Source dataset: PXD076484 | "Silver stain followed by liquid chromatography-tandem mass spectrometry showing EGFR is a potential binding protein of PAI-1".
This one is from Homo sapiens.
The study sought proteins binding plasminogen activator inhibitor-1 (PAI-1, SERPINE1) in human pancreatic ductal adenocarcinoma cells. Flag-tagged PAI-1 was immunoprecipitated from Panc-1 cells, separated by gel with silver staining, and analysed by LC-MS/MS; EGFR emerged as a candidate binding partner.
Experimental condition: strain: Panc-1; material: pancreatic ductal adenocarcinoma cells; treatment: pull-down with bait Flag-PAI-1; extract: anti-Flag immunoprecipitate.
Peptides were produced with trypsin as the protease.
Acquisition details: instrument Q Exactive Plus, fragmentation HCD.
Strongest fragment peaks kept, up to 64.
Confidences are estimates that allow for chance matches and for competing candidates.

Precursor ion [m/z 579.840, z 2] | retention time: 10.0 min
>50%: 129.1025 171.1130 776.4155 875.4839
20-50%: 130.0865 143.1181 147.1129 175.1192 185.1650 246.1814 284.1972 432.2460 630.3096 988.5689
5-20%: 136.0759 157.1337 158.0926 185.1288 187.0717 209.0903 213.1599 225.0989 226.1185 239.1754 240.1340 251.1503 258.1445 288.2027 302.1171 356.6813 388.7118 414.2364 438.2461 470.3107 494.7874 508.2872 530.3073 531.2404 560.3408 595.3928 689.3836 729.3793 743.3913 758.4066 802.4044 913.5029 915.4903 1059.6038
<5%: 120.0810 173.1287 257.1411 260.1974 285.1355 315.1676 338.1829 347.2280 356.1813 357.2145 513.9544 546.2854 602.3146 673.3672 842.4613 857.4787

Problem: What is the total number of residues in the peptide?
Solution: 11 residues long.

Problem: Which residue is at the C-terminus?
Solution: Lysine, written K.

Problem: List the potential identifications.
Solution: VAIVSEKGEVK - almost certain, 99%

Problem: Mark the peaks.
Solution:
mz,ion
147.1129,y1
246.1814,y2
432.2460,y4
560.3408,y5
689.3836,y6
776.4155,y7
388.7118,y7(2+)
875.4839,y8
438.2461,y8(2+)
988.5689,y9
494.7874,y9(2+)
1059.6038,y10
530.3073,y10(2+)
171.1130,b2
284.1972,b3
913.5029,b9
129.1025,y1-H2O
130.0865,y1-NH3
357.2145,y3-H2O
414.2364,y4-H2O
758.4066,y7-H2O
857.4787,y8-H2O
143.1181,a2
157.1337,internal AI-CO
185.1288,internal AI
185.1650,internal IV-CO
187.0717,internal GE
213.1599,internal IV
240.1340,internal EK-H2O
258.1445,internal EK
315.1676,internal EKG